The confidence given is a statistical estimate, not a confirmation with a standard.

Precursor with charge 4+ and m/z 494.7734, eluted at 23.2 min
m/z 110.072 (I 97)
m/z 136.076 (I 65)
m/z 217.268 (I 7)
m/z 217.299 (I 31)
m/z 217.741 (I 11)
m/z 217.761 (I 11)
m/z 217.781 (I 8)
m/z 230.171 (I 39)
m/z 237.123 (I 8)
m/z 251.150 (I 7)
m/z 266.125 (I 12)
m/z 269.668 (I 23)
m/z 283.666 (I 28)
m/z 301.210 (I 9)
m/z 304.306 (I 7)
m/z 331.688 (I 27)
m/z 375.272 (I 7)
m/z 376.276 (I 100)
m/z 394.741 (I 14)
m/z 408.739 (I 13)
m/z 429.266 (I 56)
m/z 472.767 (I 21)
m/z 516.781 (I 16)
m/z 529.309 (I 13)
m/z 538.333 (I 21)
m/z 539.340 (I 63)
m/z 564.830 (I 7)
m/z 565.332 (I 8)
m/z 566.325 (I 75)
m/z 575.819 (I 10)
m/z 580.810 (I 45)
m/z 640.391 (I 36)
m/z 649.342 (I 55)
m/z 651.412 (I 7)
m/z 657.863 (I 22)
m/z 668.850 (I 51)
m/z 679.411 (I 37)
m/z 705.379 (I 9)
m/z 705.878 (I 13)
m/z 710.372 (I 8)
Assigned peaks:
m/z 110.072: imm. H
m/z 136.076: imm. Y
m/z 230.171: tag ion
m/z 251.150: internal-HL
m/z 266.125: internal-QH
m/z 283.666: b_3++
m/z 301.210: b_1
m/z 376.276: y_1
m/z 408.739: b_5++
m/z 429.266: b_2
m/z 472.767: b_6++
m/z 516.781: y_7++
m/z 529.309: b_7++
m/z 538.333: a_3
m/z 539.340: y_2
m/z 564.830: b_8++
m/z 565.332: b_8++ 13C
m/z 566.325: b_3
m/z 580.810: y_8++
m/z 640.391: y_3
m/z 649.342: y_9++
m/z 651.412: a_4
m/z 668.850: b_10++
m/z 679.411: b_4
m/z 705.878: y_10++
m/z 710.372: b_11-H2O++
Sequence: (tmt)-AQHLHQLAADTYK(tmt), carrying a sodium ion in place of a proton (+21.982 Da) at an undetermined site (prob. 0.90)
Protein match: Somatotropin (Gh1, P01244) | Location: 43-55 | Species: Rattus norvegicus | Precursor neutral mass: 1975.064 Da

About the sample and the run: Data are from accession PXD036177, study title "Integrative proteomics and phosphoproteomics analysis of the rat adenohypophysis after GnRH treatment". The analysed material came from Rattus norvegicus. Sample details: material: adenohypophysis; multiplexed conditions: negative control and GnRH (gonadorelin) treated. The proteins underwent trypsin digestion. The peptide ions were fragmented by HCD; the mass spectrometer was Q Exactive HF.